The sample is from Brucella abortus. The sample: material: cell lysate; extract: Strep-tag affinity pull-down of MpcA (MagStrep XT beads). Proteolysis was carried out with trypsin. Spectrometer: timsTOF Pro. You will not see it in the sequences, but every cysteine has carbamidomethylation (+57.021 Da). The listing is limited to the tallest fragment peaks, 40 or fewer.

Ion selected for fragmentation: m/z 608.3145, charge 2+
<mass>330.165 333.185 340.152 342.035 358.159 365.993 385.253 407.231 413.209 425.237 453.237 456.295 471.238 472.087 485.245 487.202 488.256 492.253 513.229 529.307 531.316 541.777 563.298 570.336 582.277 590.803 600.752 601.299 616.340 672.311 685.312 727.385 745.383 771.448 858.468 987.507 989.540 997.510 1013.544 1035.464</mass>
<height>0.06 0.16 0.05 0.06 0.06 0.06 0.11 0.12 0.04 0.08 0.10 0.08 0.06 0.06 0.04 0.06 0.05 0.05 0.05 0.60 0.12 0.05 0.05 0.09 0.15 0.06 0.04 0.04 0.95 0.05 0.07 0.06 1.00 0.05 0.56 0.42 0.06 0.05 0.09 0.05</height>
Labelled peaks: 330.165 a3; 333.185 y3; 340.152 b3-H2O; 358.159 b3; 453.237 b4-H2O; 471.238 b4; 485.245 y9-H2O++; 529.307 y5; 582.277 b5-H2O; 616.340 y6; 745.383 y7; 858.468 y8; 987.507 y9
Candidates:
  EVELESPVTGR (99%)
Precursor mass error: +0.1 ppm
Matched intensity: 71%
Bond coverage: 6 of 10
Protein: UvrABC system protein B (uvrB, Q57C02)
Organism: Brucella abortus
Neutral mass: 1214.614 Da
Order not fixed by the main ion series: E1-V2, P7-V8, T9-R11